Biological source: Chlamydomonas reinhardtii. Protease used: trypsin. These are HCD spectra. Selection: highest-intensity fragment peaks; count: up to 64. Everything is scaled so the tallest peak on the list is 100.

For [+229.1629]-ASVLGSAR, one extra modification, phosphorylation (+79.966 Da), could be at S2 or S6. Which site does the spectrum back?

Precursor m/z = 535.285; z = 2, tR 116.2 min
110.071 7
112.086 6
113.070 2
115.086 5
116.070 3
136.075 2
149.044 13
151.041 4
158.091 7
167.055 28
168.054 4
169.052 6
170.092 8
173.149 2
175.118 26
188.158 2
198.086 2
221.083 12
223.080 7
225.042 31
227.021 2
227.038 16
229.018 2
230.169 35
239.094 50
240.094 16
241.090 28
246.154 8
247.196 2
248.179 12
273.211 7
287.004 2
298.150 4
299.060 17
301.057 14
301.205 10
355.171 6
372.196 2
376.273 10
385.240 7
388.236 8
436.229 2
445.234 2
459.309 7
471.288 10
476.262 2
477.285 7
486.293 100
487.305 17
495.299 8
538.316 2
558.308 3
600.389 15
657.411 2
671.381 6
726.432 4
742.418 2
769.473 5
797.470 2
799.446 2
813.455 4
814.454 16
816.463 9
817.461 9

Fits S6, not S2: b2 at 388.236, b3 at 487.305 and b4 at 600.389. It is on S6, making the peptide [+229.1629]-ASVLGS[+79.9663]AR.

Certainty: very high
Explained peaks: 112.09 R-NH3 immonium | 158.09 y1-NH3 | 175.12 y1 | 230.17 tag ion | 246.15 y2 | 273.21 a1 | 301.21 b1 | 372.20 y4-H3PO4 | 388.24 b2 | 459.31 a3 | 486.29 p-H3PO4^2 | 487.31 b3 | 600.39 b4 | 657.41 b5 | 671.38 y7-H3PO4 | 726.43 b6-H3PO4 | 797.47 b7-H3PO4